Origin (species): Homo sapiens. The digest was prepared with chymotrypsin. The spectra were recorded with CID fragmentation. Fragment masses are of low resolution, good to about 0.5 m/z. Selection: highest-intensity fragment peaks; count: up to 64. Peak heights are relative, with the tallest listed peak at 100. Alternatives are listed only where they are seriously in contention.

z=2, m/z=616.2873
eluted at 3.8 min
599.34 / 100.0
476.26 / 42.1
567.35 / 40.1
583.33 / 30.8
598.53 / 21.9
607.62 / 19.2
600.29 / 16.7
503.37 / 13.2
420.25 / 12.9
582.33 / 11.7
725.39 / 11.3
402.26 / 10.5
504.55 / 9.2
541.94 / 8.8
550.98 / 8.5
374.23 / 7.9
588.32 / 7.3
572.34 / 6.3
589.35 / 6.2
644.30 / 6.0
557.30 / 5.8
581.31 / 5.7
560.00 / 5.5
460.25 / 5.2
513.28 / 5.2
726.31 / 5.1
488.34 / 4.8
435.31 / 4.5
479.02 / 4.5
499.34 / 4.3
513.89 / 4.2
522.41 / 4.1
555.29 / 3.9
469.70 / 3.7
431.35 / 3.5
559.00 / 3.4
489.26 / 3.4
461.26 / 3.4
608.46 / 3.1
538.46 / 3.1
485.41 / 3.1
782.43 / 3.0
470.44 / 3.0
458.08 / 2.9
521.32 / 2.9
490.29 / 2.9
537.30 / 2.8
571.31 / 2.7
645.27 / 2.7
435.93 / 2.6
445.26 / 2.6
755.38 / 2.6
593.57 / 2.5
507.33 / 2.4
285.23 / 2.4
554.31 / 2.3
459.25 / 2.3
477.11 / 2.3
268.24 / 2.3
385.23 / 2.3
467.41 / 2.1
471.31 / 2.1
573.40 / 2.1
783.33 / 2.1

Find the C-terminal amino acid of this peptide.
L/I (leucine or isoleucine).

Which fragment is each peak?
y6 (507.33) | y7 (644.30) | b4 (460.25) | b5 (588.32) | b6 (725.39) | b7 (782.43) | b11²⁺ (550.98) | b5-NH3 (571.31) | parent-H2O²⁺ (607.62) | y7 13C (645.27) | b6 13C (726.31)

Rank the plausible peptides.
SRSEQHGSSSGL (0.99)

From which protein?
Hornerin (HRNR, Q86YZ3), residues 737 to 748.

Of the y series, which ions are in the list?
y6 and y7.

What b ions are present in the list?
b4, b5, b6, b7 and b11.